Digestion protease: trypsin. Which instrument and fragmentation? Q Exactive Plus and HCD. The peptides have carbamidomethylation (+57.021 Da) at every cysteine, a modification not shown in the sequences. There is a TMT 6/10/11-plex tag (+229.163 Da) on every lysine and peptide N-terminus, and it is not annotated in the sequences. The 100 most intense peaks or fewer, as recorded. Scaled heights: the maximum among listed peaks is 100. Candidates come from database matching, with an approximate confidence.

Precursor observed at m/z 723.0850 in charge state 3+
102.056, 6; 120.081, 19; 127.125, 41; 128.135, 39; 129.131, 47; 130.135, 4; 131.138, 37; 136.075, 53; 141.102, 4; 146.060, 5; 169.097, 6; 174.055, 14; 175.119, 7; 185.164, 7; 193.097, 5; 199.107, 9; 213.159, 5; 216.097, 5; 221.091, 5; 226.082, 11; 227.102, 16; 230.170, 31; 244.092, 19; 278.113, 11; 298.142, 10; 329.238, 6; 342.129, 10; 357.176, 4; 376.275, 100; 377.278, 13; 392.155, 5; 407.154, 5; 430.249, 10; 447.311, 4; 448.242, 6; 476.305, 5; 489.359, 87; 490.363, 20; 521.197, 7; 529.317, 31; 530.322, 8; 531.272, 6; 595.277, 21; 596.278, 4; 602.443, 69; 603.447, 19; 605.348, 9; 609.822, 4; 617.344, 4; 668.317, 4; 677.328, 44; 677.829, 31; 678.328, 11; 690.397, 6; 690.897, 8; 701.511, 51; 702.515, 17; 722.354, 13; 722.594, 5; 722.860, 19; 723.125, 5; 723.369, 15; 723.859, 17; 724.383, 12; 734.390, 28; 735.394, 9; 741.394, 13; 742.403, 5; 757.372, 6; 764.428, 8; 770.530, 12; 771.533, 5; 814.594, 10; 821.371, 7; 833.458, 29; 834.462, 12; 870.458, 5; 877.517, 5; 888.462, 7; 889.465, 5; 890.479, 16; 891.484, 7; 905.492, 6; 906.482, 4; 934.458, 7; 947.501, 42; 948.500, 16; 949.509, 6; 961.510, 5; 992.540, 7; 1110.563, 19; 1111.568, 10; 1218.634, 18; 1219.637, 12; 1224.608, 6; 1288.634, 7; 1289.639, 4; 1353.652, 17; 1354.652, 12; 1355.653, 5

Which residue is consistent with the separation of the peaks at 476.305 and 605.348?
gap=129.043; residue=glutamate (E); residue mass=129.043

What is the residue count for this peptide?
15 residues.

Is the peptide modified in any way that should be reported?
Negative.

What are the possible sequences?
VFEEVGGYNEIVLLK (confidence 99%)

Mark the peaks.
102.056 is Imm-E, 120.081 is Imm-F, 127.125 is tag reporter, 128.135 is tag reporter, 129.131 is tag reporter, 130.135 is tag reporter, 131.138 is tag reporter, 136.075 is Imm-Y, 185.164 is int IV-CO, 193.097 is int GY-CO, 213.159 is int IV, 216.097 is int NE-CO, 221.091 is int GY, 226.082 is int NE-H2O, 230.170 is tag ion, 244.092 is int NE, 278.113 is int YN, 329.238 is b_1, 357.176 is int NEI, 376.275 is y_1, 377.278 is y_1 M+1, 392.155 is int GGYN, 407.154 is int YNE, 476.305 is b_2, 489.359 is y_2, 490.363 is y_2 M+1, 602.443 is y_3, 603.447 is y_3 M+1, 605.348 is b_3, 701.511 is y_4, 702.515 is y_4 M+1, 734.390 is b_4, 735.394 is b_4 M+1, 814.594 is y_5, 833.458 is b_5, 834.462 is b_5 M+1, 890.479 is b_6, 891.484 is b_6 M+1, 947.501 is b_7, 948.500 is b_7 M+1, 949.509 is b_7 M+2, 1110.563 is b_8, 1111.568 is b_8 M+1, 1224.608 is b_9, 1353.652 is b_10, 1354.652 is b_10 M+1, 1355.653 is b_10 M+2

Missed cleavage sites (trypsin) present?
No missed sites.

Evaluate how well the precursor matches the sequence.
Error -0.5 ppm vs. calculated m/z 723.0853.